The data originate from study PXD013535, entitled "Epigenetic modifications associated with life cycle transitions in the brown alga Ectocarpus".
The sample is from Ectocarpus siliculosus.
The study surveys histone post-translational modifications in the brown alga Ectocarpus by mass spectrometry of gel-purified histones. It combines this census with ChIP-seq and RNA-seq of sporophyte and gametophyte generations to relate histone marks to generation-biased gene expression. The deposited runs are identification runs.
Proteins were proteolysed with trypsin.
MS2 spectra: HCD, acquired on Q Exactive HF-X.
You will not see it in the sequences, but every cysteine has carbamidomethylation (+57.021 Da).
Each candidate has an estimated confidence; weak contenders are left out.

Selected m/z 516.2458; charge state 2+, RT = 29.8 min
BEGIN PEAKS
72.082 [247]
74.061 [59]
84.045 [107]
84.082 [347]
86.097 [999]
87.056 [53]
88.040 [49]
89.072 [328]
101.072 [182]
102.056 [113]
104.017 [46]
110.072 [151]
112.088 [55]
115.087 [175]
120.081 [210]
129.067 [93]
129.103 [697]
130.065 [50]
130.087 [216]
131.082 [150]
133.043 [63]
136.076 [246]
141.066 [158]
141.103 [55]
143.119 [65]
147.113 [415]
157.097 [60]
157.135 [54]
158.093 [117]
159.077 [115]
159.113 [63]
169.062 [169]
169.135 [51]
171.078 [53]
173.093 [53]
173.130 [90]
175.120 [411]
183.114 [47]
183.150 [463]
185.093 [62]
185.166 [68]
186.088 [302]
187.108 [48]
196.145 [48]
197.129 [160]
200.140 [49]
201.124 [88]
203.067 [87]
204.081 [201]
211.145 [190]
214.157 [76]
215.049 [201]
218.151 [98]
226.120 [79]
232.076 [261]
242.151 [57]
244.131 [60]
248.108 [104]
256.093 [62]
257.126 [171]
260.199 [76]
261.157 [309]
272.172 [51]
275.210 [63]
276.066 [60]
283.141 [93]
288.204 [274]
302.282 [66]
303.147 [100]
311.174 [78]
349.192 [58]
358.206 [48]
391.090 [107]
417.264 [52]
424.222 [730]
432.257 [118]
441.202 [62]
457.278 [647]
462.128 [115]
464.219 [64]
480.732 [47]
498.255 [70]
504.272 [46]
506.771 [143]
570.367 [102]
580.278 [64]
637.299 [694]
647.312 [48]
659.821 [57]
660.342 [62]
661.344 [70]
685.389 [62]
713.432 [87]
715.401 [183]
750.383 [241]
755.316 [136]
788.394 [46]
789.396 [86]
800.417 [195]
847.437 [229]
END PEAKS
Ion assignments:
mz,ion
72.082,imm. V
84.082,imm. K-NH3
86.097,imm. L/I
87.056,imm. N
88.040,imm. D
129.103,y1-H2O
130.087,y1-NH3
133.043,imm. C(cam)
147.113,y1
204.081,a2
232.076,b2
244.131,y2-NH3
261.157,y2
311.174,internal-PVN
391.090,internal-CDD
441.202,internal-DDIP
457.278,y4
462.128,b4
480.732,y8++
570.367,y5
685.389,y6
800.417,y7
Hits:
#1 ACDDIPVNK | 0.99
PTMs: only the fixed ones | Molecular formula: C42H70N12O16S | Error: +1.6 ppm | Intensity explained: 35% | Bond coverage: 7 of 8 | From protein: RRM domain-containing protein (Uncharacterized, D7FN41) | Position in protein: 155-163 | Organism: Ectocarpus siliculosus | Measured neutral mass: 1030.477 Da
Another precursor seems to contribute: ANPLGGSSMAK/2 at m/z 516.76, with b2 186.088, y2 218.151, b3 283.141, y3 349.192, y6 580.278, y7 637.299, y8 750.383, y9 847.437